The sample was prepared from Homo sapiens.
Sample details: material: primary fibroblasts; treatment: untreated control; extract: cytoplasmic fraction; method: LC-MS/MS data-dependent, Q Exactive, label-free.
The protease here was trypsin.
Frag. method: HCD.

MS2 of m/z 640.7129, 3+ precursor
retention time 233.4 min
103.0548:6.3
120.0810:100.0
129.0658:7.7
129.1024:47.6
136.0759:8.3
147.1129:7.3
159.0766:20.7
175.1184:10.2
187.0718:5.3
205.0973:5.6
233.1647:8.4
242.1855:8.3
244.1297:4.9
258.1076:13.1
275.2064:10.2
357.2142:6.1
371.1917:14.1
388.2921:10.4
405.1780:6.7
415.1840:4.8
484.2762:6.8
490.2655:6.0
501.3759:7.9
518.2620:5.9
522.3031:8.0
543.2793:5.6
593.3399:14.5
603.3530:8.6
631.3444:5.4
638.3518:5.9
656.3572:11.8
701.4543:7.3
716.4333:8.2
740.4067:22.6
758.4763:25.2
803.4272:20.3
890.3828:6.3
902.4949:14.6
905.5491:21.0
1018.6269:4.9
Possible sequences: {"N[Deamidated]AIDKLFVLFGAEILKK": "99%"}
Modifications: deamidation on N1; Chemical formula: C92H150N20O24; Theoretical neutral mass: 1919.1132 Da; Mass error: +1.9 ppm; Intensity explained: 76%; Bond coverage: 13 of 16; Protein match: Transaldolase (TALDO1, P37837); Protein positions: 82-98; Observed mass: 1919.117 Da; Stretches of unproven order: N1-A2, I3-D4, A12-E13
Fragment assignments:
m/z 120.0810: imm(F)
m/z 129.1024: y1-H2O
m/z 758.4763: y7
m/z 905.5491: y8
m/z 159.0766: a2
m/z 803.4272: b7
m/z 902.4949: b8
m/z 371.1917: int(GAEI)
m/z 258.1076: int(GAE)
m/z 656.3572: b6
m/z 388.2921: y3
m/z 275.2064: y2
m/z 242.1855: int(KL)
m/z 501.3759: y4
m/z 129.0658: int(GA)
m/z 147.1129: y1
m/z 701.4543: y6
m/z 405.1780: int(FGAE)
m/z 357.2142: int(IDK)
m/z 638.3518: b6-H2O
m/z 543.2793: b5
m/z 205.0973: int(FG)
m/z 187.0718: b2
m/z 1018.6269: y9
m/z 244.1297: int(DK)
m/z 415.1840: b4